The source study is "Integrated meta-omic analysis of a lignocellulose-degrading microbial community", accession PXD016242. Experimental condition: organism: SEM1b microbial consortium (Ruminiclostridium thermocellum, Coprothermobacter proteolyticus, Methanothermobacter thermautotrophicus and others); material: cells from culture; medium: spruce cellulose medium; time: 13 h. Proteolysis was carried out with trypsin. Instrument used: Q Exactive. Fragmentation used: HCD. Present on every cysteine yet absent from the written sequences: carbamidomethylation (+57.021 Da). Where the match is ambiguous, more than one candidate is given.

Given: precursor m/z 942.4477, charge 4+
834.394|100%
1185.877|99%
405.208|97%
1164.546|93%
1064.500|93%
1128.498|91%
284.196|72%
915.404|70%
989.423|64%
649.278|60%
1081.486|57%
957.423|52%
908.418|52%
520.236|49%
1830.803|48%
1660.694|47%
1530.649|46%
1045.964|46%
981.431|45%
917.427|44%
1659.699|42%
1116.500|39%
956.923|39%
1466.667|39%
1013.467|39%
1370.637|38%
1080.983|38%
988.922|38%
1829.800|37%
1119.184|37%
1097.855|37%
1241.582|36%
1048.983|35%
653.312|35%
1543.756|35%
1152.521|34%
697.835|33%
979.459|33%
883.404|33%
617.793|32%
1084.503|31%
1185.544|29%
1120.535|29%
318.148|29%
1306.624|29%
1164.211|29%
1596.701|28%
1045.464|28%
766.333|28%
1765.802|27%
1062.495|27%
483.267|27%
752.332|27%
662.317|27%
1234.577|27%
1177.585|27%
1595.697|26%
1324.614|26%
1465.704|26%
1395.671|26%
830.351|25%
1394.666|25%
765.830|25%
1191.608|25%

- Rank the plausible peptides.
  - VIAETGAGQHGVATATAAALM(+15.99)GLECEIFM(+15.99)GKEDTER | secure

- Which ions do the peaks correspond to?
    284.196 b3
  318.148 LM(+15.99)G internal
  405.208 y3
  520.236 y4
  649.278 y5
  765.830 y12 2+
  766.333 y12 2+ M+1
  830.351 y13 2+
  834.394 y7
  883.404 y15-CH4SO 2+
  915.404 y15 2+
  917.427 y8-CH4SO
  956.923 y16-CH4SO 2+
  957.423 y16-CH4SO 2+ M+1
  981.431 y8
  988.922 y16 2+
  989.423 y16 2+ M+1
  1013.467 y17-CH4SO 2+
  1045.464 y17 2+
  1045.964 y17 2+ M+1
  1048.983 y18-CH4SO 2+
  1064.500 y9-CH4SO
  1080.983 y18 2+
  1081.486 y18 2+ M+1
  1084.503 y19-CH4SO 2+
  1116.500 y19 2+
  1128.498 y9
  1177.585 y10-CH4SO
  1185.544 y34 3+
  1185.877 y34 3+ M+1
  1191.608 b13
  1241.582 y10
  1306.624 y11-CH4SO
  1530.649 y12
  1595.697 y13-CH4SO
  1596.701 y13-CH4SO M+1
  1659.699 y13
  1660.694 y13 M+1
  1765.802 y15-CH4SO
  1829.800 y15
  1830.803 y15 M+1

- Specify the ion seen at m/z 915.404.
  Peak m/z 915.404 -> y15 2+: the last 15 residues (GLECEIFMGKEDTER), charge 2+.

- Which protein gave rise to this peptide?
  Tryptophan synthase beta chain (trpB, A3DFB4, Acetivibrio thermocellus), residues 104 to 139.